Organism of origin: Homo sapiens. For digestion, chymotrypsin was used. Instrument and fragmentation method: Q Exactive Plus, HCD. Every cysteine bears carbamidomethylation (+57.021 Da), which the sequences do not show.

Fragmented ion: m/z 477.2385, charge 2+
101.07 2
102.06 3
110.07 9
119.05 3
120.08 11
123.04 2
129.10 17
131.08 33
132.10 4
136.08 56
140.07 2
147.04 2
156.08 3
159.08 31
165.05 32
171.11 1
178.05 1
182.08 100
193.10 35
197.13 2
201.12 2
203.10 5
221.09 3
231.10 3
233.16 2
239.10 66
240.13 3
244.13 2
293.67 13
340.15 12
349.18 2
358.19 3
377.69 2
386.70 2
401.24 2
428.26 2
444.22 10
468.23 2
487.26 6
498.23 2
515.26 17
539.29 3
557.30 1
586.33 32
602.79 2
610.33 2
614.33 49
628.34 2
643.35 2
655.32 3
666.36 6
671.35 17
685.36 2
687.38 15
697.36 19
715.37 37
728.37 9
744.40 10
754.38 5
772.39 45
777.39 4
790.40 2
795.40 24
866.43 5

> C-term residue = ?
Tyrosine (Y)

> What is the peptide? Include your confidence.
1. SAERAVTGY	99%

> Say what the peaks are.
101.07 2 n/a
102.06 3 imm(E)
110.07 9 n/a
119.05 3 n/a
120.08 11 n/a
123.04 2 n/a
129.10 17 n/a
131.08 33 a2
132.10 4 n/a
136.08 56 imm(Y)
140.07 2 n/a
147.04 2 n/a
156.08 3 n/a
159.08 31 b2
165.05 32 n/a
171.11 1 internal AV
178.05 1 n/a
182.08 100 y1
193.10 35 n/a
197.13 2 n/a
201.12 2 internal VT
203.10 5 n/a
221.09 3 y2-H2O
231.10 3 n/a
233.16 2 n/a
239.10 66 y2
240.13 3 n/a
244.13 2 n/a
293.67 13 n/a
340.15 12 y3
349.18 2 b7-H2O++
358.19 3 b7++
377.69 2 b8-H2O++
386.70 2 b8++
401.24 2 n/a
428.26 2 internal RAVT
444.22 10 b4
468.23 2 precursor-H2O++
487.26 6 a5
498.23 2 b5-NH3
515.26 17 b5
539.29 3 n/a
557.30 1 n/a
586.33 32 a6
602.79 2 n/a
610.33 2 n/a
614.33 49 b6
628.34 2 n/a
643.35 2 n/a
655.32 3 n/a
666.36 6 y6
671.35 17 n/a
685.36 2 n/a
687.38 15 a7
697.36 19 b7-H2O
715.37 37 b7
728.37 9 n/a
744.40 10 a8
754.38 5 b8-H2O
772.39 45 b8
777.39 4 y7-H2O
790.40 2 n/a
795.40 24 y7
866.43 5 y8